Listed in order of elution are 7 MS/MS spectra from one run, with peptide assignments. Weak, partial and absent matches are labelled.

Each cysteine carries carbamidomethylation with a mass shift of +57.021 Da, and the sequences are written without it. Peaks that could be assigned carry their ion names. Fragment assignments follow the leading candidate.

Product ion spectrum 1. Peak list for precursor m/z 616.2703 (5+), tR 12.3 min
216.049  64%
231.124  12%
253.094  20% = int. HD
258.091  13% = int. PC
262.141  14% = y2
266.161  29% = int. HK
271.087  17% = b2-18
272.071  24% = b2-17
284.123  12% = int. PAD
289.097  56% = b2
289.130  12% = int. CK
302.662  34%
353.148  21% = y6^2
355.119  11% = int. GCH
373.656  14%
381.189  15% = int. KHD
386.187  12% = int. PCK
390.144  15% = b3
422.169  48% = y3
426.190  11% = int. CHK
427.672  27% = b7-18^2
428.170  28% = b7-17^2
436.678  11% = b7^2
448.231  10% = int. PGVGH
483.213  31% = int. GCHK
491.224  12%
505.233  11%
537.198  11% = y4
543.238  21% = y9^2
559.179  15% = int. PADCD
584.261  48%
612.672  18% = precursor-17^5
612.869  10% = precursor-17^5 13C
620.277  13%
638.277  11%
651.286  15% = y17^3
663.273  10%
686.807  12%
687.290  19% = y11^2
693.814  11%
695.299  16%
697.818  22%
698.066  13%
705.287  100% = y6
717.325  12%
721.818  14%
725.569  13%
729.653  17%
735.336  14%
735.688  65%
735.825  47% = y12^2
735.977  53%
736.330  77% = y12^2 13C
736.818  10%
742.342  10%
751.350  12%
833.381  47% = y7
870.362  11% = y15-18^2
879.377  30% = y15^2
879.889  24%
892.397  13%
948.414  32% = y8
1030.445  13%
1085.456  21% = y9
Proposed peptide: CQTGCHKPGVGHGTEPCKHDKPADCDK picked at isotope +1 - firm, 99%
Modified residues: only the fixed ones
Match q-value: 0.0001

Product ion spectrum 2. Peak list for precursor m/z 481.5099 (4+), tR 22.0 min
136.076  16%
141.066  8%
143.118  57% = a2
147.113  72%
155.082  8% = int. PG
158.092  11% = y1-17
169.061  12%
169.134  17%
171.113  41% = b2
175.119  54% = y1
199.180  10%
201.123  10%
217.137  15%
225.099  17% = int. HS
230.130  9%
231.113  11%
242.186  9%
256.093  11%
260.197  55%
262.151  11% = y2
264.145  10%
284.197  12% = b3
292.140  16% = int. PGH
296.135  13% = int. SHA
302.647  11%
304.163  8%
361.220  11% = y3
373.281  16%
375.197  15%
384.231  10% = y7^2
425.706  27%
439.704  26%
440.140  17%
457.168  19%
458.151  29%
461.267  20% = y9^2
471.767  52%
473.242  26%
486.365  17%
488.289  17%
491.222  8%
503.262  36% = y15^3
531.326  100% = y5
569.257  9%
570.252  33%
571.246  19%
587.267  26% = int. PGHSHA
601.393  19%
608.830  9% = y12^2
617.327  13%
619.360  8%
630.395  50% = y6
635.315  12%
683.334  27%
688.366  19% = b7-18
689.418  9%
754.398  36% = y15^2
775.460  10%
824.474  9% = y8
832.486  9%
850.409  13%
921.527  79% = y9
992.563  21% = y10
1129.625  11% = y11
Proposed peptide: IGIMPGHSHAPGHVGIVSR picked at isotope +1 - firm, 99%
Modified residues: none
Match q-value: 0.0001

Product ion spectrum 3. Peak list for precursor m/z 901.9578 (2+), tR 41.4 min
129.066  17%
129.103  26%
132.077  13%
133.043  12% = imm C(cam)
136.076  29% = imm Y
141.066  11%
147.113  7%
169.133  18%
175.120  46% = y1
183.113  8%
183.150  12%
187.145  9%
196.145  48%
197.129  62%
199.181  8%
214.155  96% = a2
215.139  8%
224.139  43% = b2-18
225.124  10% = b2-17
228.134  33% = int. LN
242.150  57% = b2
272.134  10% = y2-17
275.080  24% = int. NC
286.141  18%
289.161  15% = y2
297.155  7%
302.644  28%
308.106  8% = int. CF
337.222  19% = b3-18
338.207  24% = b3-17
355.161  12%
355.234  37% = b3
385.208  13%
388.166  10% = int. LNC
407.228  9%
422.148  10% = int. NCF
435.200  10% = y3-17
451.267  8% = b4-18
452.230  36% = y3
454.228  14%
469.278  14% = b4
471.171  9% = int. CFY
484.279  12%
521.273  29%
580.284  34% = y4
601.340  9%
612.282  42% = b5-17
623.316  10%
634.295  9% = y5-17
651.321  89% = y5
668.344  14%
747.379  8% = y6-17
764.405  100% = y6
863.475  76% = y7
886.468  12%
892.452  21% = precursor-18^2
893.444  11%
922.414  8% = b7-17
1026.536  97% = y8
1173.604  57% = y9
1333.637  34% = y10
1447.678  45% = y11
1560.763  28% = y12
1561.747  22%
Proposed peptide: QLLNCFYVIAQYNR picked at isotope +1 - firm, 99%
Modified residues: only the fixed ones
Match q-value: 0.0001

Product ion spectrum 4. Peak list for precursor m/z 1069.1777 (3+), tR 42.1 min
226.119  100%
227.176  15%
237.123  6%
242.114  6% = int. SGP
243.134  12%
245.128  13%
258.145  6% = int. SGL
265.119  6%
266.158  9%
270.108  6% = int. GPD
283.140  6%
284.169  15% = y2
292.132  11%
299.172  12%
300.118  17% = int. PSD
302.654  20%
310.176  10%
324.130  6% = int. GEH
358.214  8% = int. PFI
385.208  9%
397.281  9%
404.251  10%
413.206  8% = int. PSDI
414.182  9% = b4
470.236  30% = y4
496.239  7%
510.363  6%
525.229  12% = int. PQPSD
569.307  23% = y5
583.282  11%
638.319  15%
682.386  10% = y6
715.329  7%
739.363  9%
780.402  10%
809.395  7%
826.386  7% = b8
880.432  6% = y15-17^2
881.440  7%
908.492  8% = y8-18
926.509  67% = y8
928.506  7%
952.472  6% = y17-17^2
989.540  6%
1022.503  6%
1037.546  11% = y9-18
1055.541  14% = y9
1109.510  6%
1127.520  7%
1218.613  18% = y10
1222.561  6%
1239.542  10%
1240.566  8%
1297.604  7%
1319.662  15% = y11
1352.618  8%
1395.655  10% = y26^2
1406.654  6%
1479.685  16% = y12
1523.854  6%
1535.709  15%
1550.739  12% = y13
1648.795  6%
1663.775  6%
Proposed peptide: GMPQPSDITSGPDSGLLACTYEPFIVGEHK picked at isotope +2 - good, 90%
Modified residues: only the fixed ones
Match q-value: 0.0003

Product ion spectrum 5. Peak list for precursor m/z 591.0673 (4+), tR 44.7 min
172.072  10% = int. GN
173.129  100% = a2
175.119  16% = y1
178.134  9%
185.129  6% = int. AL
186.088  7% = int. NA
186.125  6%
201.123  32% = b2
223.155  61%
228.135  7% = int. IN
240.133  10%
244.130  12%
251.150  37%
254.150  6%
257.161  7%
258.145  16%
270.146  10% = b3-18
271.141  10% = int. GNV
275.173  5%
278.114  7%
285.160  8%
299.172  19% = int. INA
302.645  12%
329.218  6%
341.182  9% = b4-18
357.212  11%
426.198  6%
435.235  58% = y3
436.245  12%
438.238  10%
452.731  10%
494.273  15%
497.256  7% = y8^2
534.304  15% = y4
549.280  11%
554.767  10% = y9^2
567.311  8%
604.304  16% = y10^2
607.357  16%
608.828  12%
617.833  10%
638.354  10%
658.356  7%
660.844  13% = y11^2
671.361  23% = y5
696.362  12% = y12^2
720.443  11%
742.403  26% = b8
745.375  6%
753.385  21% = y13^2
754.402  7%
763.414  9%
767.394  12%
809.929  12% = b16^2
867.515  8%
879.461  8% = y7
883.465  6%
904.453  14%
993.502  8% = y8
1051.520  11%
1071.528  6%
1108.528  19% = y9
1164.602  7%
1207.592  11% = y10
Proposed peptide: SLSALGNVINALVDNHAHVPYR picked at isotope +1 - good, 95%
Modified residues: none
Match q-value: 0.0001

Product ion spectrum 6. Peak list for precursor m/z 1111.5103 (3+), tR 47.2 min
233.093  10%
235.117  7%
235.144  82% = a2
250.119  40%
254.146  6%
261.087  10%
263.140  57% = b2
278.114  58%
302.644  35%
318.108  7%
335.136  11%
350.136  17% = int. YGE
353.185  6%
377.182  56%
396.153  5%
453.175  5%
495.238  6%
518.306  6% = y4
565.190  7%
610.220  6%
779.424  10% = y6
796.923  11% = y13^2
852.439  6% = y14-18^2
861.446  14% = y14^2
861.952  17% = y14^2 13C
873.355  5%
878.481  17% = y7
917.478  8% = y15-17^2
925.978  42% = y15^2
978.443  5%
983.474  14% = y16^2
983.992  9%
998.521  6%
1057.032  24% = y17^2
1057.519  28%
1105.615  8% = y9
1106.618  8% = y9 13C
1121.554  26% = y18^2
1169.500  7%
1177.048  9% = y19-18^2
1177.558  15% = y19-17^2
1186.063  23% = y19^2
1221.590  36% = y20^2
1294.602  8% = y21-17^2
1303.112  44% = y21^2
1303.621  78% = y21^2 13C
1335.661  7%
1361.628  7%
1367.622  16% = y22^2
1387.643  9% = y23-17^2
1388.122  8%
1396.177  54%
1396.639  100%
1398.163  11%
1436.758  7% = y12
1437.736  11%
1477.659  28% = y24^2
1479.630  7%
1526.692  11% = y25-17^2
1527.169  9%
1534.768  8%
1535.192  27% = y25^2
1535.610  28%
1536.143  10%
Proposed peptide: VYN[+0.9840]YGEYAEEFDEERTTENIVNFMVLR picked at isotope +1 - tentative, 55%; VYNYGEYAEEFDEERTTENIVNFMVLR picked at isotope +2 - speculative, 30%

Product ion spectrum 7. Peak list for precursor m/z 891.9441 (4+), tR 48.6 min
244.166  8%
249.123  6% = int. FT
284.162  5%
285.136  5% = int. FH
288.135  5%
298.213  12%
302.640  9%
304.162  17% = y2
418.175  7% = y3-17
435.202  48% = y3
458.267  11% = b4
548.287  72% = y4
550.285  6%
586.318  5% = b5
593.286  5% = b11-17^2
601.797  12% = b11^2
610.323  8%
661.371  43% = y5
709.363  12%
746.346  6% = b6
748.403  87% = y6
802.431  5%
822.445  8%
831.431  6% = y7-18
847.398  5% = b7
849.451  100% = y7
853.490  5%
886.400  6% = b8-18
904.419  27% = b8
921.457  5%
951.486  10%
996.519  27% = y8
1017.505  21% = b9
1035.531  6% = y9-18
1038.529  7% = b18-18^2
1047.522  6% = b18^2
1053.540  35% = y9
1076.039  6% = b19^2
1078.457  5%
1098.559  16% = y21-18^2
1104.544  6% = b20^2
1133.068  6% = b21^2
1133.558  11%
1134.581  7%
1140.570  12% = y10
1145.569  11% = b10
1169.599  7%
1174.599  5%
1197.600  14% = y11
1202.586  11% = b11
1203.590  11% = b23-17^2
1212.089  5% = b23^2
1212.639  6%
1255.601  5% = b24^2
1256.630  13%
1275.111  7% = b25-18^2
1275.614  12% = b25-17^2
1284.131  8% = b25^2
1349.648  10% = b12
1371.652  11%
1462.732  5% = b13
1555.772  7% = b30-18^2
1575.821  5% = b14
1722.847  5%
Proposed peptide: KLTDQCTGLQGFLLFHSFGGGTGSGFTSLLMER picked at isotope +2 - firm, 99%
Modified residues: only the fixed ones
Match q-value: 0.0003

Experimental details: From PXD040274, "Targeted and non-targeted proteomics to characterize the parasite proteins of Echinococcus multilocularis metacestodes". Sample from Echinococcus multilocularis. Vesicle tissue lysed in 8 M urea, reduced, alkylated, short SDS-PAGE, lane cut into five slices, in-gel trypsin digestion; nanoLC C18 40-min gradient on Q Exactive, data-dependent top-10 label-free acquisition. Peptides were produced with trypsin as the protease. The fragments were produced by HCD.